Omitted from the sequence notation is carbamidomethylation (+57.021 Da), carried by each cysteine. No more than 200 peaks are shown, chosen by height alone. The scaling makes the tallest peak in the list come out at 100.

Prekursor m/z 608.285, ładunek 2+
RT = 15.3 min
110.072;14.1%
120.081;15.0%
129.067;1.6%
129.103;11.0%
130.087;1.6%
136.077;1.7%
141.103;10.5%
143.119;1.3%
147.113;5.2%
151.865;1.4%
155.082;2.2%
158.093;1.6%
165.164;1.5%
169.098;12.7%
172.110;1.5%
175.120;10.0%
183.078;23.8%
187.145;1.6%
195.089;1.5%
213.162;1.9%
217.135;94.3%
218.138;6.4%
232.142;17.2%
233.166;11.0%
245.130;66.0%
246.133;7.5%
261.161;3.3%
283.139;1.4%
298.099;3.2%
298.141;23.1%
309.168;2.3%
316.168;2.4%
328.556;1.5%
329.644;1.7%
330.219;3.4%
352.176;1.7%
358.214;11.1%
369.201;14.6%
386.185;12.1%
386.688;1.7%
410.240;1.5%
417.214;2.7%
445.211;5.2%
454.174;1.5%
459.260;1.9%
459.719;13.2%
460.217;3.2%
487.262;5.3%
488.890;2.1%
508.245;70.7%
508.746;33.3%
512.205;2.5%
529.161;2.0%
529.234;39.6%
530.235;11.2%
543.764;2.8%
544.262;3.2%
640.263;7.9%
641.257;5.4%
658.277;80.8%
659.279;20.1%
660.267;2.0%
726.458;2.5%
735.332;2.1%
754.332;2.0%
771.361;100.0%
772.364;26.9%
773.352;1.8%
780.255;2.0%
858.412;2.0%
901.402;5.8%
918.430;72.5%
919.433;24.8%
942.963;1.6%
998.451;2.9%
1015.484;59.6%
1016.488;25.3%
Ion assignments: 771.361 is y6, 217.135 is int PF-CO, 658.277 is y5, 918.430 is y7, 508.245 is y8++, 245.130 is int PF, 1015.484 is y8, 529.234 is y4, 508.746 is y8++ isotope, 772.364 is y6 isotope, 1016.488 is y8 isotope, 919.433 is y7 isotope, 183.078 is b2-H2O, 298.141 is b3, 659.279 is y5 isotope, 232.142 is y2, 120.081 is immonium F, 369.201 is y3, 110.072 is immonium H, 459.719 is y7++, 169.098 is int AP, 386.185 is y6++, 530.235 is y4 isotope, 358.214 is int PFI, 233.166 is int FI-CO, 141.103 is int AP-CO, 175.120 is y1, 640.263 is y5-H2O, 246.133 is int PF isotope, 218.138 is int PF-CO isotope, 901.402 is y7-NH3, 445.211 is b4, 261.161 is int FI, 544.262 is y9++ isotope, 460.217 is y7++ isotope, 298.099 is int CH, 998.451 is y8-NH3, 543.764 is y9++, 417.214 is a4, 512.205 is y4-NH3, 316.168 is int APF, 754.332 is y6-NH3, 352.176 is y3-NH3, 329.644 is y5++, 386.688 is y6++ isotope, 158.093 is y1-NH3, 195.089 is int HG
Match: (+42.01)-SAPFIECHGR, 99%
Modified residues: acetylation on the N-terminus | Bonds covered: 9 of 9 | Residues the ladder does not order: none

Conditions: The sample was taken from Homo sapiens. Experimental condition: run type: fraction series; material: post-mortem brain tissue; clinical group: dementia; fraction: ERLIC fraction 04. Cleaved with trypsin. Spectra were acquired by HCD fragmentation.